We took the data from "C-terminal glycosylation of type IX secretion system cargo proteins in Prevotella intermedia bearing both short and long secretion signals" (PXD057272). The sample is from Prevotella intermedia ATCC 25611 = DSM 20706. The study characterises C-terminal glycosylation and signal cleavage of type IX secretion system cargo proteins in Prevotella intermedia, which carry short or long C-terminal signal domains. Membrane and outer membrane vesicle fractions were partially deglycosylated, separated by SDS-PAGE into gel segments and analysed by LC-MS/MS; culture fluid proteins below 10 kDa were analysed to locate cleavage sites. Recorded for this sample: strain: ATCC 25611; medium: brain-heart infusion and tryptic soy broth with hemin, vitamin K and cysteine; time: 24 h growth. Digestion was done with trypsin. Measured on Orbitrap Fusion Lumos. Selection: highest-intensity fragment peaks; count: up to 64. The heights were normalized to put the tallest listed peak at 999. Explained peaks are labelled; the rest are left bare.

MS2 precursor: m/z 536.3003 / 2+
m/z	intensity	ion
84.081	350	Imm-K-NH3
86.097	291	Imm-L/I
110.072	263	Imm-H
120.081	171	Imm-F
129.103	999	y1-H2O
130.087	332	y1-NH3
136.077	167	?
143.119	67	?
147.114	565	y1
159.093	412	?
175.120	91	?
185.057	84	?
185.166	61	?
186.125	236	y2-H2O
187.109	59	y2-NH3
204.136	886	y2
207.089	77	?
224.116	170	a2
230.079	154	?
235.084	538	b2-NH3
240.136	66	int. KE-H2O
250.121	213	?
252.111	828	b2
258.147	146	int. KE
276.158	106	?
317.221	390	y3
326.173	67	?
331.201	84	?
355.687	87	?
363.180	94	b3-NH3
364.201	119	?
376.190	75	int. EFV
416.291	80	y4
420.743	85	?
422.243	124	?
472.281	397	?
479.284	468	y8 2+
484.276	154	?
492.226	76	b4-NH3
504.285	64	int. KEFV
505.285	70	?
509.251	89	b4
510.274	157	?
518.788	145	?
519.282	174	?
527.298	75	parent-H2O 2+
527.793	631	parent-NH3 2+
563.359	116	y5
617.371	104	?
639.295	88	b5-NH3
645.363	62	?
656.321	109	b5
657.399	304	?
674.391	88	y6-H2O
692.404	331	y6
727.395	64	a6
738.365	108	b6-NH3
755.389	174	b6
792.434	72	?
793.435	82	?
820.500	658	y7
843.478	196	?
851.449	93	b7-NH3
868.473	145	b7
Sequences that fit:
* NHKEFVLGK (confidence 99%)
Chemical formula: C49H78N14O13
Calculated mass: 1070.5873 Da
Precursor mass error: -1.1 ppm
Bonds covered: 8 of 8
Observed mass: 1070.586 Da